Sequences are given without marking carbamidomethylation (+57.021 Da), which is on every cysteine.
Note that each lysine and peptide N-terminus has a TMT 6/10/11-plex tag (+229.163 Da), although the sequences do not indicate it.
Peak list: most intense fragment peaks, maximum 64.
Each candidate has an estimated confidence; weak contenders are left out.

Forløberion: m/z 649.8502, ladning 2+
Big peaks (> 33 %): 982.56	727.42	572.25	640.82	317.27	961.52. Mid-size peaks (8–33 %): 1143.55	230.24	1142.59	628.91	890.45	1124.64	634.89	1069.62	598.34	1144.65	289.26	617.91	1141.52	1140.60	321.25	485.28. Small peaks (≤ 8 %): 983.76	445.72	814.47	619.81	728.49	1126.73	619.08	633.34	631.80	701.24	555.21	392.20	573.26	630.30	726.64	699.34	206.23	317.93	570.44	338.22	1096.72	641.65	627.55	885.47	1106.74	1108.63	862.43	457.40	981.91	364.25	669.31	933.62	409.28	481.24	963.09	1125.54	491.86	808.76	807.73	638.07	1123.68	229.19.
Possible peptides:
  SPALEYAYR, high, 99%
Formula: C57[13C]4H92N13[15N]O17
Theoretical neutral mass: 1297.6869 Da
Bonds covered: 8 of 8
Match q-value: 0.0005
Taxon: Paratrimastix pyriformis
Peaks accounted for: 982.56 (y8), 727.42 (b5), 572.25 (y4), 640.82 (precursor-H2O^2+), 317.27 (b1), 961.52 (b7), 890.45 (b6), 1124.64 (b8), 598.34 (b4), 289.26 (a1), 321.25 (y2-NH3), 485.28 (b3), 983.76 (y8 isotope), 814.47 (y6), 728.49 (b5 isotope), 701.24 (y5), 555.21 (y4-NH3), 392.20 (y3-NH3), 573.26 (y4 isotope), 338.22 (y2), 885.47 (y7), 457.40 (a3), 409.28 (y3), 1125.54 (b8 isotope), 491.86 (y8^2+)

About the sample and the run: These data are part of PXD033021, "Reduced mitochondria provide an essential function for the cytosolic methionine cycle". Material from Paratrimastix pyriformis was analysed. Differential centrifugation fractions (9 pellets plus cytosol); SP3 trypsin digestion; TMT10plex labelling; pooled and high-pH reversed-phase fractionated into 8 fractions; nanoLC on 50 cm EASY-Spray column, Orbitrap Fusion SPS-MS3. The digest was prepared with trypsin. The instrument was Orbitrap Fusion, and the fragmentation method was CID. Expect fragment mass errors of up to 0.5 m/z.